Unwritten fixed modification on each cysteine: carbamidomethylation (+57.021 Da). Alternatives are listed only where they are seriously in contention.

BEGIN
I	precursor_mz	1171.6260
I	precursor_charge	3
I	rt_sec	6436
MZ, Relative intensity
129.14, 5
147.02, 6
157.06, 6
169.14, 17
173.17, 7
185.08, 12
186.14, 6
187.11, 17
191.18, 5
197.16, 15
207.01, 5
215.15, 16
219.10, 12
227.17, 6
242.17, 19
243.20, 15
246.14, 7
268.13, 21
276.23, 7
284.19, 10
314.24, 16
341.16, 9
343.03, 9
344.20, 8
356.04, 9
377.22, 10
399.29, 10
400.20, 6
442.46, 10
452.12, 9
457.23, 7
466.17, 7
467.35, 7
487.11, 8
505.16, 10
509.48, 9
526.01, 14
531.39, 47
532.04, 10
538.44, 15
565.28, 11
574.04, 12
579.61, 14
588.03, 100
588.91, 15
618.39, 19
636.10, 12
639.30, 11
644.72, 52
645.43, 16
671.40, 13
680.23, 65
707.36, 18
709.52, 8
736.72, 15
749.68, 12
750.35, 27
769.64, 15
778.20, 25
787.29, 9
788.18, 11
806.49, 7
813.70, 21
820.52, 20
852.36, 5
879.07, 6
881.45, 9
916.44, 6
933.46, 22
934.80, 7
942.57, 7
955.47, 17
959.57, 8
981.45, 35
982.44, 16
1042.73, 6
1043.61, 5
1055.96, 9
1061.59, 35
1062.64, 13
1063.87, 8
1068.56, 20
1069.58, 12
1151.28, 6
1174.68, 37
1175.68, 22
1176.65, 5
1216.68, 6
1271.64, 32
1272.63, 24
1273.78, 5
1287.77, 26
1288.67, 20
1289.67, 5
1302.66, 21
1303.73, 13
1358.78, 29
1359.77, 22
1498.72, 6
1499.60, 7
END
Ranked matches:
  DVIQNHLLQLLALTALEEPVSFSPHELQTEK: confident
Calculated mass: 3511.8562 Da; Mass error: -0.0 ppm; Share of listed intensity explained: 53%; From protein: Glucose-6-phosphate 1-dehydrogenase (zwf, I7G198); Taxon: Mycolicibacterium smegmatis; Neutral mass: 3511.856 Da
Peak assignments: [(147.02, "y1"), (276.23, "y2"), (377.22, "y3"), (505.16, "y4"), (618.39, "y5"), (981.45, "y8"), (1068.56, "y9"), (1302.66, "y11"), (1498.72, "y13"), (215.15, "b2"), (707.36, "b6"), (820.52, "b7"), (933.46, "b8"), (467.35, "b8^2"), (1061.59, "b9"), (531.39, "b9^2"), (1174.68, "b10"), (588.03, "b10^2"), (1287.77, "b11"), (644.72, "b11^2"), (1358.78, "b12"), (680.23, "b12^2"), (129.14, "y1-H2O"), (197.16, "b2-H2O"), (916.44, "b8-NH3"), (813.70, "b15-H2O^2"), (187.11, "a2"), (982.44, "y8 iso1"), (1062.64, "b9 iso1"), (1069.58, "y9 iso1"), (1175.68, "b10 iso1"), (1288.67, "b11 iso1"), (1303.73, "y11 iso1"), (1359.77, "b12 iso1")]

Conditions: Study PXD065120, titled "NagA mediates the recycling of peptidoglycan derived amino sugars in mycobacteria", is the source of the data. Origin (species): Mycolicibacterium smegmatis. Recorded for this sample: material: whole cells; medium: Middlebrook 7H9; time: mid-exponential phase (OD600 0.8); genotype: nagA deletion mutant. Proteins were digested with trypsin. Analysis was carried out on Orbitrap Fusion. Fragment masses are of low resolution, good to about 0.5 m/z.